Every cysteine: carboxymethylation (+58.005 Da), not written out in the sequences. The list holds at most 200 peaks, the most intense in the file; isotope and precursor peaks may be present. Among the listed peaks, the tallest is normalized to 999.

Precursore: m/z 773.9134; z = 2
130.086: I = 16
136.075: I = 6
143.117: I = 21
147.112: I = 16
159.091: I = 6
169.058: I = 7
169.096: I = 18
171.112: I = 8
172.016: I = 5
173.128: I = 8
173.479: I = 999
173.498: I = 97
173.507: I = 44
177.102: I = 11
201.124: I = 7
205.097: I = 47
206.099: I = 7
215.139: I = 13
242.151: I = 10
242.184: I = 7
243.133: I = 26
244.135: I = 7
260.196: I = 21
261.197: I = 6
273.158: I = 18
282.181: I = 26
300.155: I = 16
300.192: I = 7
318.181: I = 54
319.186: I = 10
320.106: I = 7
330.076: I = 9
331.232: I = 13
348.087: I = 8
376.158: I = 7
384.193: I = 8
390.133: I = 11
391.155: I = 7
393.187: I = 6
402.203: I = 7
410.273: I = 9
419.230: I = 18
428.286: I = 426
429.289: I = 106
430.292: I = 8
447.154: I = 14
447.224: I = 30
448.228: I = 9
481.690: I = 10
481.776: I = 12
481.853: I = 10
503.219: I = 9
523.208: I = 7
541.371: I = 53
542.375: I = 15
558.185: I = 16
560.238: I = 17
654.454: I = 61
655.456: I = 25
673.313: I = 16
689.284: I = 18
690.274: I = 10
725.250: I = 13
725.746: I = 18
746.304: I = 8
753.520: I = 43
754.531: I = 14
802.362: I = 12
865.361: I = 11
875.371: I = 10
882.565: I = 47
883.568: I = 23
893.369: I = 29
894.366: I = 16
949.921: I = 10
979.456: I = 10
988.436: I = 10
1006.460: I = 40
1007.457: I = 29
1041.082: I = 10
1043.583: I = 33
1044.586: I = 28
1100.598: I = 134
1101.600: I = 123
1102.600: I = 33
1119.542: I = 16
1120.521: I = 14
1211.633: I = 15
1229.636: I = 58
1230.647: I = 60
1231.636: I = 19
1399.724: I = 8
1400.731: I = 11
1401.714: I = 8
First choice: FGLEGCEVLIPALK (99%)
Modified residues: only the fixed ones | Formula: C71H115N15O21S | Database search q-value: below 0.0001 | Order not fixed by the main ion series: F1-G2
Peak assignments: [(147.11, "y1"), (260.20, "y2"), (331.23, "y3"), (428.29, "y4"), (541.37, "y5"), (654.45, "y6"), (753.52, "y7"), (882.57, "y8"), (1043.58, "y9"), (1100.60, "y10"), (1229.64, "y11"), (205.10, "b2"), (318.18, "b3"), (447.22, "b4"), (893.37, "b8"), (1006.46, "b9"), (1119.54, "b10"), (130.09, "y1-NH3"), (242.18, "y2-H2O"), (410.27, "y4-H2O"), (1211.63, "y11-H2O"), (988.44, "b9-H2O"), (177.10, "a2"), (419.23, "a4"), (143.12, "internal GL-CO"), (169.10, "internal PA"), (171.11, "internal GL"), (215.14, "internal LE-CO"), (243.13, "internal LE"), (282.18, "internal IPA"), (300.16, "internal GLE"), (330.08, "internal EGC-H2O"), (348.09, "internal EGC"), (390.13, "internal CEV"), (447.15, "internal GCEV"), (503.22, "internal CEVL"), (206.10, "b2 M+1"), (244.14, "internal LE M+1"), (261.20, "y2 M+1"), (319.19, "b3 M+1"), (429.29, "y4 M+1"), (430.29, "y4 M+2"), (448.23, "b4 M+1"), (542.38, "y5 M+1"), (655.46, "y6 M+1"), (883.57, "y8 M+1"), (894.37, "b8 M+1"), (1007.46, "b9 M+1"), (1044.59, "y9 M+1"), (1101.60, "y10 M+1"), (1102.60, "y10 M+2"), (1230.65, "y11 M+1")]

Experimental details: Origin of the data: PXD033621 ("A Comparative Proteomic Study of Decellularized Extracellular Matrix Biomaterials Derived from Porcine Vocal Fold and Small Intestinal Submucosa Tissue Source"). Sample species: Sus scrofa. The sample: material: vocal fold; treatment: decellularized. For digestion, trypsin was used. These spectra were measured on Orbitrap Fusion.